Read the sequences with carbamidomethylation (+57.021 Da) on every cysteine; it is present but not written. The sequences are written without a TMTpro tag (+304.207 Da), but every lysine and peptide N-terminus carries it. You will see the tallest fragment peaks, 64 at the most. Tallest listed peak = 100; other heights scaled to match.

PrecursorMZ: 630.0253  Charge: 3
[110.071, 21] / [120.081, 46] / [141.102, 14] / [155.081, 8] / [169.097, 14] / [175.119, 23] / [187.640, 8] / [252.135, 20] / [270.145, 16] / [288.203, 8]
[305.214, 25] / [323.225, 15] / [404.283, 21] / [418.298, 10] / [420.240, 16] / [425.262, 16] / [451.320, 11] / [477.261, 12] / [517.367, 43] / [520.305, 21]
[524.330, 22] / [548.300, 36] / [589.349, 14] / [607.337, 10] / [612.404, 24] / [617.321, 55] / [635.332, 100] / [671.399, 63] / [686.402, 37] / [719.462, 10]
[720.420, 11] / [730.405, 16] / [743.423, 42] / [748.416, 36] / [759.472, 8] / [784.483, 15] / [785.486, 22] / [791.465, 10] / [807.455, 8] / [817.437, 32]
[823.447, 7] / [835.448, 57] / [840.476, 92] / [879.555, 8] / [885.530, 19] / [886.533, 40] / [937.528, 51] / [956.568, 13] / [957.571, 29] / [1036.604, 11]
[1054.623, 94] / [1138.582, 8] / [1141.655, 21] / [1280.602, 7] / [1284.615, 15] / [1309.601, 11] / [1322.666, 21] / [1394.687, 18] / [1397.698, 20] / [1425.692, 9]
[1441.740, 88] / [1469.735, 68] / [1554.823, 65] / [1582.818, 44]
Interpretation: DGASLSPATLFVHIR
Chance of being right: 99%
Not ruled out: none in contention
Calculated monoisotopic mass: 1887.0539 Da
Precursor error: +0.1 ppm
Intensity explained: 41%
Backbone bonds with an ion: 14 of 14
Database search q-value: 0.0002
Source protein: Phosphoinositide phospholipase C (Plcd3, A0ABK0LMR7)
Residues: 767-781
Stretches of unproven order: none
Peak assignments:
mz,ion
635.332,b4
671.399,y5
835.448,b6
617.321,b4-H2O
120.081,imm(F)
548.300,b3
748.416,b5
817.437,b6-H2O
305.214,intact tag
175.119,y1
524.330,y4
520.305,a3
110.071,imm(H)
252.135,PAT-H2O internal
885.530,y7
270.145,PAT internal
420.240,b1
730.405,b5-H2O
425.262,y3
784.483,y6
956.568,y8
477.261,b2
720.420,a5
607.337,a4
807.455,a6
288.203,y2

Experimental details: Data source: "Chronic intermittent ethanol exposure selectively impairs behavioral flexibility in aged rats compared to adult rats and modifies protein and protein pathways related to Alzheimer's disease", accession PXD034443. The sample was sourced from Rattus norvegicus. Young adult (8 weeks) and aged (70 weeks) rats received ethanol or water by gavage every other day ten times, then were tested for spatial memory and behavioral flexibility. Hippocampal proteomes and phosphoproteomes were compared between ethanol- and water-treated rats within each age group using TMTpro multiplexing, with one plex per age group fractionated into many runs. Experimental condition: material: hippocampus; time: aged (70 weeks old at start); tmt mix: ethanol gavage and water gavage rats; fraction: 12. Protease: trypsin. The peptides were measured on Q Exactive HF.